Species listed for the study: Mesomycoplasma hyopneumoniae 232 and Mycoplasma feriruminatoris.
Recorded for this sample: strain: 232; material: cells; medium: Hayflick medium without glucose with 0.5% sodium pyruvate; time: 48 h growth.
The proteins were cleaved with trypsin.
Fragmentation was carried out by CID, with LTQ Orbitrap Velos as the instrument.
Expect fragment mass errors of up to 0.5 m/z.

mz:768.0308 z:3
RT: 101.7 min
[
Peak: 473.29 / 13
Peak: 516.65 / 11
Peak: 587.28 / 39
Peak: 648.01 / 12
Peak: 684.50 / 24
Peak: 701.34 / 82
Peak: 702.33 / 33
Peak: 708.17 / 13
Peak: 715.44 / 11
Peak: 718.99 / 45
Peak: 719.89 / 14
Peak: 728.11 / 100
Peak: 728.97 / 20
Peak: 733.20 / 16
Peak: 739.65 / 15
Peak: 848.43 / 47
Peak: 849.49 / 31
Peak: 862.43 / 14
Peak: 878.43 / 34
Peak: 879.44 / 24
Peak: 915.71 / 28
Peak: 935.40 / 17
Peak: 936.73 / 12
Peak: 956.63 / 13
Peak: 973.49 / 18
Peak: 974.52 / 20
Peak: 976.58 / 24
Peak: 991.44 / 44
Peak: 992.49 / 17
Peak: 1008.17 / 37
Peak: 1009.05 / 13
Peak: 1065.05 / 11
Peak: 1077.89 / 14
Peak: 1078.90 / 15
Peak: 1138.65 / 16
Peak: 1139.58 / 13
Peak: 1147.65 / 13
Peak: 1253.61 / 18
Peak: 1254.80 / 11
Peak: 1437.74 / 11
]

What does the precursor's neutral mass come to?
That works out to 2301.071 Da: (m/z − 1.00728) × 3.

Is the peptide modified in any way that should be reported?
None to report.

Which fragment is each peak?
y4+ 473.29, y5+ +N 587.28, y6+ +N 701.34, y7+ +F 848.43, y8+ +S 935.40, b7+ 878.43, b8+ +L 991.44, b9+ +F 1138.65, b10+ +D 1253.61, b11++ +N 684.50, b12++ +S 728.11, b15++ +FNN 915.71, b17++ +NA 1008.17, b8-H2O+ 973.49, b8-NH3+ 974.52, b12-H2O++ 718.99, y6+ 13C 702.33, y7+ 13C 849.49, b7+ 13C 879.44, b8+ 13C 992.49, b9+ 13C 1139.58, b10+ 13C 1254.80

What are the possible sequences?
YPLFENNLFDNSFNNNALR [0.99]

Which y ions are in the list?
y4, y5, y6, y7 and y8.

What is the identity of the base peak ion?
The signal at m/z 728.11 corresponds to b12++, namely the first 12 residues (YPLFENNLFDNS), charge 2+.

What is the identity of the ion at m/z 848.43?
The signal at m/z 848.43 is annotated y7+: the last 7 residues (FNNNALR), charge 1+.